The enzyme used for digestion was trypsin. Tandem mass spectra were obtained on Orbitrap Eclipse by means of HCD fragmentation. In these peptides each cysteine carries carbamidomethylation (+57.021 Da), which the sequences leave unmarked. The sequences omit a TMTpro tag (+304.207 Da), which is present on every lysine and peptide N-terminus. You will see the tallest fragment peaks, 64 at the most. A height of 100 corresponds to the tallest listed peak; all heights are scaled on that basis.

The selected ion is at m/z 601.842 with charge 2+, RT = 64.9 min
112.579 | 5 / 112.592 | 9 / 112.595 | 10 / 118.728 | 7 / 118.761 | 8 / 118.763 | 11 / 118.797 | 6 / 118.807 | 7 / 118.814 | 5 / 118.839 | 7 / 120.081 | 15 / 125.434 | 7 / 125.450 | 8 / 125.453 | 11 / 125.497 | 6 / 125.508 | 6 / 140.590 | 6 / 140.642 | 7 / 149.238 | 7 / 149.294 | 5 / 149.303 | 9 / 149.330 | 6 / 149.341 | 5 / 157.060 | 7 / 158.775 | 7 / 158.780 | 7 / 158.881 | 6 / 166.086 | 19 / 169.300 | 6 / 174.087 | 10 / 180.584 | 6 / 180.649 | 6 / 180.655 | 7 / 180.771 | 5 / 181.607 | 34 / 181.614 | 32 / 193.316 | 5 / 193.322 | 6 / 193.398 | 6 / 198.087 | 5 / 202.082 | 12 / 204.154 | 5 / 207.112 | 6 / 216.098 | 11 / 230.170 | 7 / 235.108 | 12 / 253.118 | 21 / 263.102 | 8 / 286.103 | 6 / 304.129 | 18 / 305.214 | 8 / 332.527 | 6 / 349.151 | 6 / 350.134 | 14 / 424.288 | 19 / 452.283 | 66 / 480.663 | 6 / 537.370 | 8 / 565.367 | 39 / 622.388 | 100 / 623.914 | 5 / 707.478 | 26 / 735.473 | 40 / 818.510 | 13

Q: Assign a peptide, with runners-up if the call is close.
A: FIGLTNSF
Assignment confidence: 0.99

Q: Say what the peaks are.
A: 166.086 (y1); 253.118 (y2); 452.283 (b1); 565.367 (b2); 622.388 (b3); 735.473 (b4); 235.108 (y2-18); 349.151 (y3-18); 350.134 (y3-17); 818.510 (b5-18); 424.288 (a1); 537.370 (a2); 707.478 (a4); 174.087 (int NS-28); 198.087 (int TN-18); 202.082 (int NS); 216.098 (int TN); 120.081 (imm(F)); 305.214 (tag ion)

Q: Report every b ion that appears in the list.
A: b1, b2, b3 and b4.

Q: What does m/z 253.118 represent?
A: Ion y2 is the peak at m/z 253.118: the last 2 residues (SF), charge 1+.

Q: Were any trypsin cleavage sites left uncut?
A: There are none.

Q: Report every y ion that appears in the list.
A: y1 and y2.